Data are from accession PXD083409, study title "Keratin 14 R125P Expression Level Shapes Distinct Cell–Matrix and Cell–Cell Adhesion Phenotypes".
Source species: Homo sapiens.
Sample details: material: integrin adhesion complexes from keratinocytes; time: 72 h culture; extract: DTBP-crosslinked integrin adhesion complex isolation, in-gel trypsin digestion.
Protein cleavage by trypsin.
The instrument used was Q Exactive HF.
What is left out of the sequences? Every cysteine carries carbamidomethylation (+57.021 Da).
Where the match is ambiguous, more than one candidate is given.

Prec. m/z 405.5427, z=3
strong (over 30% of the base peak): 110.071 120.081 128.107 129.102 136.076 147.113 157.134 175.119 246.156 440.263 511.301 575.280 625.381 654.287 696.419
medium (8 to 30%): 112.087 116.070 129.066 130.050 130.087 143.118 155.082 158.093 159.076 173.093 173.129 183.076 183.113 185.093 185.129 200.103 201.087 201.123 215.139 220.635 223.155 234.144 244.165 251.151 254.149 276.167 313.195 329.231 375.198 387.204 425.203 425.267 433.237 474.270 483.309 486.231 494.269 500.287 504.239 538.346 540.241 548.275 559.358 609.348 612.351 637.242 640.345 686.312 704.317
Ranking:
- [Acetyl]-RLQAEAEEAR (85%)
Molecular formula: C49H83N17O19; Mass error: +1.0 ppm; Bond coverage: 7 of 9; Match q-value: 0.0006; From protein: Laminin subunit beta-3 (LAMB3, Q13751); Order taken from the database: R1-Q3
Fragment matches:
imm. R-NH3: 112.087
y1-NH3: 158.093
y1: 175.119
b3++: 220.635
y2: 246.156
y3: 375.198
b3: 440.263
y4-H2O: 486.231
b4-NH3: 494.269
y4: 504.239
b4: 511.301
y5: 575.280
a5: 612.351
b5: 640.345
y6-H2O: 686.312
y6: 704.317